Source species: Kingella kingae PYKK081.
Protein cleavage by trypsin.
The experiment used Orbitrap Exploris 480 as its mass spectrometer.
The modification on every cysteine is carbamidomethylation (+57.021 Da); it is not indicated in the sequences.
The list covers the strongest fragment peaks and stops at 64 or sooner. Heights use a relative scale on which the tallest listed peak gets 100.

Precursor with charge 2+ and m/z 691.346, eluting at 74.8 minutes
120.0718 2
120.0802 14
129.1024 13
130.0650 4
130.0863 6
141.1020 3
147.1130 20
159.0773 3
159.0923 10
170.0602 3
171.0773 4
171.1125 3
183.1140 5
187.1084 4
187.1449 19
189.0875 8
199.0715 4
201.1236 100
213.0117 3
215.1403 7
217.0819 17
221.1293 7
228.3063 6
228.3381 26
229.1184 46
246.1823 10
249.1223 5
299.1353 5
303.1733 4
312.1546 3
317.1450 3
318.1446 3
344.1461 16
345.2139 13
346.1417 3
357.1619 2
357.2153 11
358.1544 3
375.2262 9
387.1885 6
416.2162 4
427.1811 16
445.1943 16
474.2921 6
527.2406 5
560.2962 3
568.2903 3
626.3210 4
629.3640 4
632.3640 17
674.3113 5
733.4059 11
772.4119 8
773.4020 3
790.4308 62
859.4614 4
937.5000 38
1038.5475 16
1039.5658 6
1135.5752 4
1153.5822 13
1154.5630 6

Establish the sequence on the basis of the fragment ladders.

The precursor has m/z 691.346 and charge 2+, which gives a neutral mass of 1380.677 Da.

y ions read from the C-terminal end; the starting point is water plus a proton (19.018):
y1 147.1130: +128.0952 = K
y2 246.1823: +99.0693 = V
y3 375.2262: +129.0439 = E
y4 474.2921: +99.0659 = V
y6 632.3640: +158.0719 = a gap that may be A + S, or G + T (this step gives no order)
y7 733.4059: +101.0419 = T
y8 790.4308: +57.0249 = G
y9 937.5000: +147.0692 = F
y10 1038.5475: +101.0475 = T
y11 1153.5822: +115.0347 = D
Delta mass, final y ion to intact peptide (MH+): 228.10 = a gap that may be D + L/I, or E + V, or M + P, or N + N (this step gives no order)

For the b series, read from the N-terminus and start from a proton (1.007):
b2 229.1184: +228.1111 = a gap that may be D + L/I, or E + V, or M + P (this step gives no order)
b3 344.1461: +115.0277 = D
b4 445.1943: +101.0482 = T

From these steps alone: (228.1111 Da)DTFGT(158.0719 Da)VEVK.

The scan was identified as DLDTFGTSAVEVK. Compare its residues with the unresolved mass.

228.1111 = DL (calculated 228.111)
158.0719 = SA (calculated 158.069)
Calculated mass 1380.677 Da; observed 1380.677 Da.

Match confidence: 0.99
Fragment matches:
* 147.11 = y1
* 246.18 = y2
* 375.23 = y3
* 474.29 = y4
* 632.36 = y6
* 733.41 = y7
* 790.43 = y8
* 937.50 = y9
* 1038.55 = y10
* 1153.58 = y11
* 229.12 = b2
* 344.15 = b3
* 445.19 = b4
* 129.10 = y1-H2O
* 130.09 = y1-NH3
* 357.22 = y3-H2O
* 772.41 = y8-H2O
* 773.40 = y8-NH3
* 1135.58 = y11-H2O
* 568.29 = y11-H2O++
* 427.18 = b4-H2O
* 201.12 = a2
* 159.08 = int GT
* 171.08 = int TS-H2O
* 171.11 = int AV
* 189.09 = int TS
* 199.07 = int DT-H2O
* 217.08 = int DT
* 221.13 = int TF-CO
* 249.12 = int TF
* 317.15 = int GTSA
* 387.19 = int SAVE
* 120.08 = Imm-F